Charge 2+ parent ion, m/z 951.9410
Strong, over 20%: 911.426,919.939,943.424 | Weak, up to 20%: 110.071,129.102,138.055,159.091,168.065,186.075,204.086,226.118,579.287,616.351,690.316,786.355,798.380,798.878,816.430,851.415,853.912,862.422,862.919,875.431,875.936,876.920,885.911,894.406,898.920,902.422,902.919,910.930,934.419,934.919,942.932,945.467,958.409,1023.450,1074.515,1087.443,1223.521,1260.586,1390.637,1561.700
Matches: {"(-17.03)-QVM(+15.99)REWEEAERQAKN": 0.99}
Mods: cyclisation to pyroglutamate on the N-terminus and oxidation on M3
Formula: C79H123N25O28S
Explained intensity: 58%
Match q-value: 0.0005
Protein: Amyloid-beta precursor protein (APP, P05067)
Location: 408-422
Precursor neutral mass: 1901.867 Da
Ion assignments:
* 616.351 = y5+
* 816.430 = y7+
* 945.467 = y8+
* 1074.515 = y9+
* 1260.586 = y10+
* 958.409 = b7+
* 1087.443 = b8+
* 786.355 = b12++
* 885.911 = b14++
* 579.287 = b5-CH4SO+
* 894.406 = b7-CH4SO+
* 1023.450 = b8-CH4SO+
* 1223.521 = b10-CH4SO+
* 876.920 = b14-H2O++
* 919.939 = parent-CH4SO++
* 942.932 = parent-H2O++
* 943.424 = parent-NH3++
* 159.091 = immonium W

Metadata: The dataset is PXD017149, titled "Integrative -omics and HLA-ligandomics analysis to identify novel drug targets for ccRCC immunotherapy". This one is from Homo sapiens. Sample conditions: material: tumor tissue; clinical group: clear cell renal cell carcinoma; extract: HLA class II peptides (Tü39 and L243 immunoprecipitation). Protease digestion: not performed. Fragmentation: HCD; instrument: LTQ Orbitrap.